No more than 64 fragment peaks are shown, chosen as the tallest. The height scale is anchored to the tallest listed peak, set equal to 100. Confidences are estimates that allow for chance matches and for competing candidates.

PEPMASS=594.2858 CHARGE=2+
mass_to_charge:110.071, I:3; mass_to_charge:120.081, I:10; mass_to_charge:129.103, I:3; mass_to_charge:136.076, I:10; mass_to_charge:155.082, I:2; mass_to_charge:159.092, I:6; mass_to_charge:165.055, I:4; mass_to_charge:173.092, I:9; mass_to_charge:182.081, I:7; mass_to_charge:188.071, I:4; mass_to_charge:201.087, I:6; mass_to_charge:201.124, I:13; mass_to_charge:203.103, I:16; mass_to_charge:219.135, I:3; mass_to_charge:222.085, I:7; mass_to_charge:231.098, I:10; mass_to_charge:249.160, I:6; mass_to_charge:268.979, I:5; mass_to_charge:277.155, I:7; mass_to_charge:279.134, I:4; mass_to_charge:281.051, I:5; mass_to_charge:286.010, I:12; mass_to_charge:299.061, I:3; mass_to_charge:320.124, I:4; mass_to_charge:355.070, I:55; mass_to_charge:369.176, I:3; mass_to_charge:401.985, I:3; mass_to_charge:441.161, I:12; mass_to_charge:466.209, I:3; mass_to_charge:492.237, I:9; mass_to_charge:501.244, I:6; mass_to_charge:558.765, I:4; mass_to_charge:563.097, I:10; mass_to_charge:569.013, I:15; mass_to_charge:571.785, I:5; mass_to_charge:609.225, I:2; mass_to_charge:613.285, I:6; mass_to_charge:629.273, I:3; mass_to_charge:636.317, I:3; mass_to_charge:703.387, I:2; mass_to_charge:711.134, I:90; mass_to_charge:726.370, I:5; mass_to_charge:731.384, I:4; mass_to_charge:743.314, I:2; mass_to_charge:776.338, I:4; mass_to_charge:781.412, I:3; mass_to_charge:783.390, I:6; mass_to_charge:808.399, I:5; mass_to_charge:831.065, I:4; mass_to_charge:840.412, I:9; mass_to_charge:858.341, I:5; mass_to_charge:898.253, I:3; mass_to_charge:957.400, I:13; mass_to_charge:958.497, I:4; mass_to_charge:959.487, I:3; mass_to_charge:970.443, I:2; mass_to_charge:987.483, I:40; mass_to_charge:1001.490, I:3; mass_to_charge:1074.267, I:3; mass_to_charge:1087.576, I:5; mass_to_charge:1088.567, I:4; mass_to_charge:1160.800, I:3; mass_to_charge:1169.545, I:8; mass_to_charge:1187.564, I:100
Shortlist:
  AEFNLRHDW - almost certain, 99%
Chemical formula: C54H74N16O15
Calculated monoisotopic mass: 1186.5520 Da
Intensity explained: 35%
Backbone bonds with an ion: 8 of 8
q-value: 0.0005
Source protein: FAD-dependent oxidoreductase domain-containing protein 2 (FOXRED2, Q8IWF2)
Observed mass: 1186.557 Da
Order not shown by the fragments: none
Explained peaks: 110.07 [H immonium] | 120.08 [F immonium] | 159.09 [W immonium] | 173.09 [a2+] | 201.09 [b2+] | 320.12 [y2+] | 492.24 [b8++] | 558.77 [y8++] | 613.29 [y4+] | 703.39 [a6+] | 726.37 [y5+] | 731.38 [b6+] | 840.41 [y6+] | 987.48 [y7+] | 1187.56 [precursor+]
Likely also present: TEVDNYHFY (2+, m/z 594.25): 182.08 [y1+] | 231.10 [b2+] | 466.21 [y3+] | 629.27 [y4+] | 743.31 [y5+] | 858.34 [y6+]

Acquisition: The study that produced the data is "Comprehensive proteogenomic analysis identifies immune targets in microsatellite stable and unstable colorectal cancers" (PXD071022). The sample was obtained from Homo sapiens. Experimental condition: material: primary tumor tissue (colon); clinical group: colorectal signet ring cell carcinoma; extract: HLA class I peptides (W6/32 immunoprecipitation). The samples were not digested with a protease. Spectra from Orbitrap Ascend.